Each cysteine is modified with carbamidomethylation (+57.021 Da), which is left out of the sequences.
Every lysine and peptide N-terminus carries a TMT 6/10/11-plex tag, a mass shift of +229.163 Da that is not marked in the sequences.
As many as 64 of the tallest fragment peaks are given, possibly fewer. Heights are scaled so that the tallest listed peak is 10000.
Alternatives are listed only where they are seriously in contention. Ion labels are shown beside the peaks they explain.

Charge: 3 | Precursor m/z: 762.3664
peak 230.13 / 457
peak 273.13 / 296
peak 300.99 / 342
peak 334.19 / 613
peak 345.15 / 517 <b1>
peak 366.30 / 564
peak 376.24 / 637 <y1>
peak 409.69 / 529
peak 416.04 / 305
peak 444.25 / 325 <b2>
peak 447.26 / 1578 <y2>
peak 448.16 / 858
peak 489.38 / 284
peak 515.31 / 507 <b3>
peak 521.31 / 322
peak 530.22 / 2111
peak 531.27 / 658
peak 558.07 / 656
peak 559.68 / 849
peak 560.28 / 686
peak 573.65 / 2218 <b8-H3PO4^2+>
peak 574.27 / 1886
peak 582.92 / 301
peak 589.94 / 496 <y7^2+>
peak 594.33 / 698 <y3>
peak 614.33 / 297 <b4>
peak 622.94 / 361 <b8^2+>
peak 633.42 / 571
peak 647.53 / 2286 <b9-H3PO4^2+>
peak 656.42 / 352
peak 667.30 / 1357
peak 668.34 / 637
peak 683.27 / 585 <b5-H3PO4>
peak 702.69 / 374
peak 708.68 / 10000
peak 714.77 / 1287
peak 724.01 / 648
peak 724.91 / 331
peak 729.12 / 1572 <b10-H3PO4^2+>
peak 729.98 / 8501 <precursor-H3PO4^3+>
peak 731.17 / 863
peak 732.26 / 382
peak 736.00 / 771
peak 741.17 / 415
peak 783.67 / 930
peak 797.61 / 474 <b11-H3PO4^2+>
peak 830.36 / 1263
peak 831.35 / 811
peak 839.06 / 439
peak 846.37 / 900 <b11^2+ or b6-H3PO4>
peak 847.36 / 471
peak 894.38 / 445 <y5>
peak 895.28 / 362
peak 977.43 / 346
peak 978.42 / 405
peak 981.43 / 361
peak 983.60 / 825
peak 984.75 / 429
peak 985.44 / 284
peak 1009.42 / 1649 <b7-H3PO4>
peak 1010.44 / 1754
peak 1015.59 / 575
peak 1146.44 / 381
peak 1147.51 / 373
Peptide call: DVAVS(ph)YYHFYHM(ox)AK [secure, 99%]
Theoretical neutral mass: 2284.0794 Da
Precursor mass error: -0.9 ppm
Bonds covered: 10 of 13
Precursor neutral mass: 2284.077 Da
Order taken from the database: S5-Y7, Y10-H11

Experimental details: Sampled organism(s): Homo sapiens. The sample: material: liver biopsy; clinical group: chronic hepatitis C virus infection; treatment: before and after direct-acting antiviral therapy mixed in TMT plex. Tandem mass spectra were obtained on Orbitrap Fusion. The fragment scans are low resolution (about ±0.5 m/z).